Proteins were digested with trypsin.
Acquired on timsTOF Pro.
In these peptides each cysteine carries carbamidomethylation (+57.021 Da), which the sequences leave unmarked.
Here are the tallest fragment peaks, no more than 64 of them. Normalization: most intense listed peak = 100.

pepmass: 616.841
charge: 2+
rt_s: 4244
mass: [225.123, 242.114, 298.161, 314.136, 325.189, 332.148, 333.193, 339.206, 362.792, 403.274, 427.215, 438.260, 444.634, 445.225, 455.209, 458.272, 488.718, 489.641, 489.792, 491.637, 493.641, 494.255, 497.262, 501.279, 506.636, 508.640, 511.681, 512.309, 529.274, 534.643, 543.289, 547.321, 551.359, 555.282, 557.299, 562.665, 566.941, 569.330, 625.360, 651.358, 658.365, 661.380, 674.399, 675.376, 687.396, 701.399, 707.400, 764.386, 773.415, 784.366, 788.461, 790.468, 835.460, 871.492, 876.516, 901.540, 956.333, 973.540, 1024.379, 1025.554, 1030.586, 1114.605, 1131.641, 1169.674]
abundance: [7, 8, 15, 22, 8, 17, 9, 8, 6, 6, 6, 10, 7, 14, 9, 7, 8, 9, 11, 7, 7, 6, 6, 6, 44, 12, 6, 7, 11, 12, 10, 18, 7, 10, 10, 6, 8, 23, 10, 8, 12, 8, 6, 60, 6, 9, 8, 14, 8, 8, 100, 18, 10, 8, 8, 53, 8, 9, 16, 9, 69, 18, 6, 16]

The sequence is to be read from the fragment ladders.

For precursor m/z 616.841 and charge 2+: neutral mass 1231.667 Da.

y ladder (C-terminus first), start = water + proton (19.018):
y2 333.193: +314.175 = a gap consistent with K + W
y4 547.321: +214.128 = a gap consistent with L/I + T
y5 675.376: +128.055 = Q
y6 788.461: +113.085 = L/I
y7 901.540: +113.079 = L/I
y8 1030.586: +129.046 = E
y9 1131.641: +101.055 = T
MH+ minus the last y ion: 101.03 = T

From a start of one proton (1.007), the b ions read from the N-terminal end:
b 332.148: +331.141 = a stretch of undetermined residues
b 445.225: +113.077 = L/I

These steps get as far as TTELLQ[214.128][314.175], leaving the gaps open. L is written for L/I.

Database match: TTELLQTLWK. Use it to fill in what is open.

TL weighs 214.132, for the gap of 214.128.
WK weighs 314.174, for the gap of 314.175.
Peptide mass: 1231.681 Da (calculated).

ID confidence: almost certain
Peak labels: 333.193 y2, 547.321 y4, 675.376 y5, 788.461 y6, 901.540 y7, 1030.586 y8, 1131.641 y9, 332.148 b3, 445.225 b4, 1114.605 y9-NH3, 314.136 b3-H2O, 427.215 b4-H2O, 529.274 internal QTLW